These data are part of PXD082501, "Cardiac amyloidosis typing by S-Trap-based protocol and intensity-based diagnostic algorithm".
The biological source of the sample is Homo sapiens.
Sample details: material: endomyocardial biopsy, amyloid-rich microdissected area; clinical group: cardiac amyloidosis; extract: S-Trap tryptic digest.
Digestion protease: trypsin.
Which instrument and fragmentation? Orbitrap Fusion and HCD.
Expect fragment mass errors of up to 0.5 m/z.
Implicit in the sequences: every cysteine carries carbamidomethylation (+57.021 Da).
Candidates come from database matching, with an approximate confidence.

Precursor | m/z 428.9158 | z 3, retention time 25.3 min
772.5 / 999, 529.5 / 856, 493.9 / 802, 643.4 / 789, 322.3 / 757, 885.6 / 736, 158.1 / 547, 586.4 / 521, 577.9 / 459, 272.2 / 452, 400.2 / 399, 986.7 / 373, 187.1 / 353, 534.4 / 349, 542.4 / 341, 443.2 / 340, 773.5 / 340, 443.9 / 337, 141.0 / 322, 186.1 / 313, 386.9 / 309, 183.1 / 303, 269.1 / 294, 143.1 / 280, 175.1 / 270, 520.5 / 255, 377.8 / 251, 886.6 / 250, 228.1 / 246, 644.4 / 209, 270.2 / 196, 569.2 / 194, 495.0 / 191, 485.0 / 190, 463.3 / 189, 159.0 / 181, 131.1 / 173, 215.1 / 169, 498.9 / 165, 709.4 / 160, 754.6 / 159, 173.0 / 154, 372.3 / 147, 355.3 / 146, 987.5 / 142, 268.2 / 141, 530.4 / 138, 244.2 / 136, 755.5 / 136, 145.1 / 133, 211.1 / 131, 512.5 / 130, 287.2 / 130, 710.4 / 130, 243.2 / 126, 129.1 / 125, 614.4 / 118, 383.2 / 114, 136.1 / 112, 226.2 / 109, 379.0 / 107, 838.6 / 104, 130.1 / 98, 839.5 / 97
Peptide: INATLETK[Methyl]QPR (90%)
PTMs: methylation on K8 | Molecular formula: C55H97N17O18 | Mass error: +4.5 ppm | Explained intensity: 50% | Cleavages seen: 8 of 10 | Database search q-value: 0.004 | Measured neutral mass: 1283.726 Da
Marked peaks: 175.1 [y1]; 211.1 [b2-NH3]; 228.1 [b2]; 272.2 [y2]; 372.3 [b7^2 or a4]; 383.2 [b4-NH3 or y3-NH3]; 386.9 [y6^2]; 400.2 [y3 or b4]; 443.2 [y7^2 or b8^2]; 485.0 [y8-H2O^2]; 493.9 [y8^2]; 520.5 [y9-H2O^2]; 529.5 [y9^2]; 542.4 [y4]; 586.4 [y10^2]; 643.4 [y5]; 644.4 [y5 isotope]; 772.5 [y6]; 773.5 [y6 isotope]; 885.6 [y7 or b8]; 986.7 [y8]; 987.5 [y8 isotope]